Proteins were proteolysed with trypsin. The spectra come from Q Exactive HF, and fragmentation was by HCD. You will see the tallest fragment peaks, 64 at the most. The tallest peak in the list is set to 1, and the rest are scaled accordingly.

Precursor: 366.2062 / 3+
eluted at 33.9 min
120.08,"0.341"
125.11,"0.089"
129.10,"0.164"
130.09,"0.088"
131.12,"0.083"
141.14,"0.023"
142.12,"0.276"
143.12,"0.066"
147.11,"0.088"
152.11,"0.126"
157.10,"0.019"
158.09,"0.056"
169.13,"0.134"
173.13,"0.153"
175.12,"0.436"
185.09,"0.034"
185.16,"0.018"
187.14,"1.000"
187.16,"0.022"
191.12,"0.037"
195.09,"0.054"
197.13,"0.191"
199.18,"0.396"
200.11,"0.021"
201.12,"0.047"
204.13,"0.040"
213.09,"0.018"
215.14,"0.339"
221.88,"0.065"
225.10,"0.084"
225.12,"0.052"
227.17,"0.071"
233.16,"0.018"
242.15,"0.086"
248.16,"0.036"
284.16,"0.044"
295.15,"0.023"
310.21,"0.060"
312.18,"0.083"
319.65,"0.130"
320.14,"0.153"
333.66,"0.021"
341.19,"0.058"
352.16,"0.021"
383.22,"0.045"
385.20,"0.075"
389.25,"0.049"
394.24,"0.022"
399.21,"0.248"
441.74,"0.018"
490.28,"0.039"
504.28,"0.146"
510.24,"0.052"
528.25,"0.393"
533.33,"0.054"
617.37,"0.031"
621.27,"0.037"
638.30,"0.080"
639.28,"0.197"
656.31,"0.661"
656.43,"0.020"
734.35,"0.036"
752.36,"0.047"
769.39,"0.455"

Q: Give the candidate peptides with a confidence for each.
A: {"LTLLQESHR": "99%"}

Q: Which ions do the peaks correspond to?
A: 158.09 = y1-NH3 | 175.12 = y1 | 187.14 = a2 | 197.13 = b2-H2O | 199.18 = internal LL-CO | 200.11 = y3^2+ | 215.14 = b2 | 225.10 = internal SH | 227.17 = internal LL | 242.15 = internal LQ | 295.15 = y2-NH3 | 310.21 = b3-H2O | 312.18 = y2 | 319.65 = y5-H2O^2+ | 320.14 = y5-NH3^2+ | 385.20 = y6^2+ | 399.21 = y3 | 441.74 = y7^2+ | 510.24 = y4-H2O | 528.25 = y4 | 638.30 = y5-H2O | 639.28 = y5-NH3 | 656.31 = y5 | 752.36 = y6-NH3 | 769.39 = y6

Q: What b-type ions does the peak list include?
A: b2.

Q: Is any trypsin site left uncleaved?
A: Count: 0.

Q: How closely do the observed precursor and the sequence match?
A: A theoretical m/z of 366.2085 puts the error at -6.3 ppm.